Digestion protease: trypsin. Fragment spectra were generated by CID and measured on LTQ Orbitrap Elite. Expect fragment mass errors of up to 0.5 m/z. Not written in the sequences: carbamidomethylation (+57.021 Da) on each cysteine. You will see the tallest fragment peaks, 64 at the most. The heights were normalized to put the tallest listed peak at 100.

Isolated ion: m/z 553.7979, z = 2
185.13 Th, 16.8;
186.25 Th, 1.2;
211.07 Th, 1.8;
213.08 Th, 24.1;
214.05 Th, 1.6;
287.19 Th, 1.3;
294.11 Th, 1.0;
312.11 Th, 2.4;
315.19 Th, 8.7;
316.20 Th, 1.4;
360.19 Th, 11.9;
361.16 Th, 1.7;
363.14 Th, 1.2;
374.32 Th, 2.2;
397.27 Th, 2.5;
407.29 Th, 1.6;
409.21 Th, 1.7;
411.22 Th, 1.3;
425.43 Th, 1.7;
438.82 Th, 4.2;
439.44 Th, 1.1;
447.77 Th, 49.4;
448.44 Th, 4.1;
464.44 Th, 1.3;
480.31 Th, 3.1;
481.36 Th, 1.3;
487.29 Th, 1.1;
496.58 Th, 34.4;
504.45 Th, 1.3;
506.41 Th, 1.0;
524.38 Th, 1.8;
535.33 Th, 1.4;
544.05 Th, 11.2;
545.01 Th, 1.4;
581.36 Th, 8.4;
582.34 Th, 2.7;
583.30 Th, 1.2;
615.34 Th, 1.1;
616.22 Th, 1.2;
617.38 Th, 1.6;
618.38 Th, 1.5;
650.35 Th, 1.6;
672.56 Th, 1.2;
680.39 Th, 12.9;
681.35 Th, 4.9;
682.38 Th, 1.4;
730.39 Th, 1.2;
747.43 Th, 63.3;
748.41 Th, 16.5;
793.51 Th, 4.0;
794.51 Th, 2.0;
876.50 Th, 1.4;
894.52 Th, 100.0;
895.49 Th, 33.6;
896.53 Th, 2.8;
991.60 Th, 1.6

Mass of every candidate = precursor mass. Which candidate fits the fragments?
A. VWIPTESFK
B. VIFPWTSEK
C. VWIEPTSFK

Selected: B, VIFPWTSEK. A count of matched b and y ions gives 4 for A, 10 for B and 3 for C.

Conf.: 99%
Fragment matches: a_2 = 185.13 | b_2 = 213.08 | b_3 = 360.19 | b_3 isotope = 361.16 | y_6++ = 374.32 | y_7-H2O++ = 438.82 | y_7++ = 447.77 | y_6 = 747.43 | y_6 isotope = 748.41 | y_7 = 894.52 | y_7 isotope = 895.49